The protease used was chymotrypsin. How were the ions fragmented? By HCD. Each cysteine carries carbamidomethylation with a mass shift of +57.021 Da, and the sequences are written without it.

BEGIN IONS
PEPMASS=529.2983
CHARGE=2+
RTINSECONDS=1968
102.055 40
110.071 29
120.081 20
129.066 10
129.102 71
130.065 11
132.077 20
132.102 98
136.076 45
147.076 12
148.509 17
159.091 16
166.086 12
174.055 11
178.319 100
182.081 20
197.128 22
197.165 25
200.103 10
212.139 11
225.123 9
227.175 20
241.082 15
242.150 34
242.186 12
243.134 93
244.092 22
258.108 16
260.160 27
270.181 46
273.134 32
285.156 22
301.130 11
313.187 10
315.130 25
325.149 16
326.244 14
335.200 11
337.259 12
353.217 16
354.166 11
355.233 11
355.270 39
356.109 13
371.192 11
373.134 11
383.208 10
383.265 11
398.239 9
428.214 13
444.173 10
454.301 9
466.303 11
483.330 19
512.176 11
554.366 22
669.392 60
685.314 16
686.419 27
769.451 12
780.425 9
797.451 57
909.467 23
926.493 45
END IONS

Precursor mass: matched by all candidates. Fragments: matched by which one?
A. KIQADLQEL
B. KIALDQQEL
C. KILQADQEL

C, peptide KILQADQEL. Matched b and y ions: 6 for A, 6 for B and 9 for C.

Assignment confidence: almost certain
What each peak is: 132.102 -> y1 | 242.186 -> b2 | 355.270 -> b3 | 483.330 -> b4 | 554.366 -> b5 | 669.392 -> b6 | 335.200 -> b6 2+ | 797.451 -> b7 | 926.493 -> b8 | 243.134 -> y2-H2O | 371.192 -> y3-H2O | 685.314 -> y6-H2O | 337.259 -> b3-H2O | 466.303 -> b4-NH3 | 780.425 -> b7-NH3 | 909.467 -> b8-NH3 | 769.451 -> a7 | 313.187 -> internal LQA | 315.130 -> internal QAD | 355.233 -> internal ILQ | 373.134 -> internal DQE | 428.214 -> internal LQAD | 444.173 -> internal ADQE | 102.055 -> Imm-E